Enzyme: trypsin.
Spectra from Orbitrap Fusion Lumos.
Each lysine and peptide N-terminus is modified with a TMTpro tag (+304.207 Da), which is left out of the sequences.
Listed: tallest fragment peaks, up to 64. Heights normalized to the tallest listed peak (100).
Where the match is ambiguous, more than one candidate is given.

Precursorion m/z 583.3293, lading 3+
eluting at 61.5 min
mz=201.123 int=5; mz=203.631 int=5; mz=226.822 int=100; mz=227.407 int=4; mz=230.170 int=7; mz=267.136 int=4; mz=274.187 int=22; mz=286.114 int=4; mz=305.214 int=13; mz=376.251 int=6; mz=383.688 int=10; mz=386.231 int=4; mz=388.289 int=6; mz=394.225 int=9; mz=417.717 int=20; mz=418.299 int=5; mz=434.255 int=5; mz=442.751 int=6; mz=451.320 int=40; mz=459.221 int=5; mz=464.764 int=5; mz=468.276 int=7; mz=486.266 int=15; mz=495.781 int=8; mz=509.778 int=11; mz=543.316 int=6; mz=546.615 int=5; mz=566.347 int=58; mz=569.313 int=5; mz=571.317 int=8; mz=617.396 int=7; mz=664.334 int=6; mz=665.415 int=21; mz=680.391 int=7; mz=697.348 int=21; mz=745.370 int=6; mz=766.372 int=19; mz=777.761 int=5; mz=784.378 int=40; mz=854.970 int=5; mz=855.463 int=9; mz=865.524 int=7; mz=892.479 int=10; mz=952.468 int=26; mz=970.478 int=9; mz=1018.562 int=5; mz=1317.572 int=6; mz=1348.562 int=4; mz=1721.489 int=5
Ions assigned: 451.32 = y1 +K, 566.35 = y2 +D, 665.42 = y3 +V, 865.52 = y5 +SL, 468.28 = b1 +Y, 697.35 = b3 +DN, 784.38 = b4 +S, 970.48 = b6 +VS, 766.37 = b4-18, 952.47 = b6-18, 305.21 = whole tag
Plausible peptides:
* YDNSVSLVDK - 99%
Modifications: only the fixed ones | Molecular formula: C65[13C]14H128N14[15N]4O25 | Monoisotopic mass: 1746.9649 Da | Bond coverage: 8 of 9 | Measured neutral mass: 1746.966 Da